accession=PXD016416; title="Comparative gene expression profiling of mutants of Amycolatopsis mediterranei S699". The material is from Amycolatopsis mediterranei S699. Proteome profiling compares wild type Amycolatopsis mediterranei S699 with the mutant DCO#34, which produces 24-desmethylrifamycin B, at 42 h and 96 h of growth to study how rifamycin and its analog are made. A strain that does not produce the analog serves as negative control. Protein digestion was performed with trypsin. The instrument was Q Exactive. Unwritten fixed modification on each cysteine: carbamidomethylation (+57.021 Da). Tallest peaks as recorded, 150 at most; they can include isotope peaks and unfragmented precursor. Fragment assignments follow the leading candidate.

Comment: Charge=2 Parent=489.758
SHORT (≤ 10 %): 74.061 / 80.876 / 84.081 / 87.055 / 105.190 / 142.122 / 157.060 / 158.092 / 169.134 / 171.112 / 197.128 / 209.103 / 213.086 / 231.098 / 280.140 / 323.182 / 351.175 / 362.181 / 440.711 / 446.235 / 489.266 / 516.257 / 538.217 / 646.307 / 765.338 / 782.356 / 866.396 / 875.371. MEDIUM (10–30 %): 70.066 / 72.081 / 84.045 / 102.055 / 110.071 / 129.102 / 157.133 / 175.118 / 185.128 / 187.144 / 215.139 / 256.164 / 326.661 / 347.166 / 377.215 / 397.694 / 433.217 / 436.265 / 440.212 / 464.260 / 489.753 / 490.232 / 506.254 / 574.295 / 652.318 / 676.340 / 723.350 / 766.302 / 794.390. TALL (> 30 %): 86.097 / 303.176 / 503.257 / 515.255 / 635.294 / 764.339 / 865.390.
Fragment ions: 70.066 (P immonium), 84.045 (Q-NH3 immonium), 86.097 (L/I immonium), 110.071 (H immonium), 157.133 (a2+), 158.092 (y1-NH3+), 175.118 (y1+), 185.128 (b2+), 209.103 (int(AH)), 213.086 (int(PD)), 256.164 (b3+), 280.140 (int(AAH)), 303.176 (y2+), 326.661 (y5++), 351.175 (int(AAAH)), 362.181 (y6++), 397.694 (y7++), 433.217 (y8++), 436.265 (a5+), 464.260 (b5+), 515.255 (y4+), 516.257 (y4+ 13C), 635.294 (y5-NH3+), 652.318 (y5+), 676.340 (b7+), 723.350 (y6+), 794.390 (y7+)
Interpretation: IAAAHPDQR [0.99]
Mods: none
Formula: C41H67N15O13
Calculated mass: 977.5043 Da
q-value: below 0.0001
Protein's organism: Amycolatopsis mediterranei
Order not fixed by the main ion series: P6-D7
Another precursor seems to contribute: LTEEETTR (2+, m/z 489.74): 215.139 (b2+), 377.215 (y3+), 506.254 (y4+), 764.339 (y6+), 865.390 (y7+)